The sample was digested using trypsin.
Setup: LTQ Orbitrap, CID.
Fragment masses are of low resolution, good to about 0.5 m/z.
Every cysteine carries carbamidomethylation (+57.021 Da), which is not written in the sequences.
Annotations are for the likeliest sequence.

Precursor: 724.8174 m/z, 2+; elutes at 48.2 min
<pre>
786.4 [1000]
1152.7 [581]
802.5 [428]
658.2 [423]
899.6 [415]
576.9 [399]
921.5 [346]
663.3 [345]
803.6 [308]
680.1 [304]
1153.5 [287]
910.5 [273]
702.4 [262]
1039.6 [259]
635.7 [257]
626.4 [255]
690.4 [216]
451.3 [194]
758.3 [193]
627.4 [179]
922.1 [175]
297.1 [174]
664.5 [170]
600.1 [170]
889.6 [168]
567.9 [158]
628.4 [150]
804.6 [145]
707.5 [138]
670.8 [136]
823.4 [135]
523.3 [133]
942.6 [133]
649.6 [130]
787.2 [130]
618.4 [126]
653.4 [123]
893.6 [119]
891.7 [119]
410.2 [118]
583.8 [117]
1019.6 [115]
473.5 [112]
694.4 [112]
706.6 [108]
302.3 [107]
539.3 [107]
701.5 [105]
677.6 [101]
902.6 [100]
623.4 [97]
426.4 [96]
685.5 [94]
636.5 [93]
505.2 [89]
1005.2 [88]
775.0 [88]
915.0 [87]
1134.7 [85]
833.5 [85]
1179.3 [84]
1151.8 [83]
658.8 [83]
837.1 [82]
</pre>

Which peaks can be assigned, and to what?
  297.1 y(2)
  410.2 y(3)
  539.3 y(4)
  626.4 y(5)
  663.3 b(6)
  664.5 b(6) M+1
  786.4 y(6)
  823.4 b(7)
  899.6 y(7)
  910.5 b(8)
  1039.6 b(9)
  1134.7 b(10)-18
  1152.7 b(10)
  1153.5 b(10) M+1

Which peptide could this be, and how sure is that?
TAVDYICSELYD (confident)